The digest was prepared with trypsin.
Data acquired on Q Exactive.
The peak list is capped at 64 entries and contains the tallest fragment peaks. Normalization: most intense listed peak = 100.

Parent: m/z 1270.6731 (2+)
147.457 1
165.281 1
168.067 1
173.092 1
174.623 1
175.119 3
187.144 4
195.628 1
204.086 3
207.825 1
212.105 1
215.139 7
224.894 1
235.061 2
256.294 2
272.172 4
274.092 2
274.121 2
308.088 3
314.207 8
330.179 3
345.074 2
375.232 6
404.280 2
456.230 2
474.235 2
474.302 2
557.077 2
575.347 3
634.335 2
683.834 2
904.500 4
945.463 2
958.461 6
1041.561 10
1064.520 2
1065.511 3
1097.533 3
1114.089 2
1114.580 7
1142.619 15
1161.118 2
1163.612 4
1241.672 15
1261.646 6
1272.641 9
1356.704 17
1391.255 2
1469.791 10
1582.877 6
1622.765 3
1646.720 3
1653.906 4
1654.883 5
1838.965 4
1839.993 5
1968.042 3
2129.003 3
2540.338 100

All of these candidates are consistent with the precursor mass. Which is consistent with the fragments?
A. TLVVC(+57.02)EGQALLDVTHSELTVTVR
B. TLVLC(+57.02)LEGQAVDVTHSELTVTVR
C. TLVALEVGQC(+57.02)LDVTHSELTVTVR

(A)
A count of matched b and y ions gives 20 for A, 14 for B and 14 for C.

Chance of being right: 99%
Explained peaks:
y1 175.119
a2 187.144
b2 215.139
b3 314.207
y3 375.232
y4 474.302
y5 575.347
y8 904.500
b9 958.461
y9 1041.561
y19^2 1064.520
y20^2 1114.089
y10 1142.619
y21^2 1163.612
y11 1241.672
p-18^2 1261.646
y12 1356.704
y13 1469.791
y14 1582.877
y15 1653.906
y17 1838.965
y18 1968.042
p 2540.338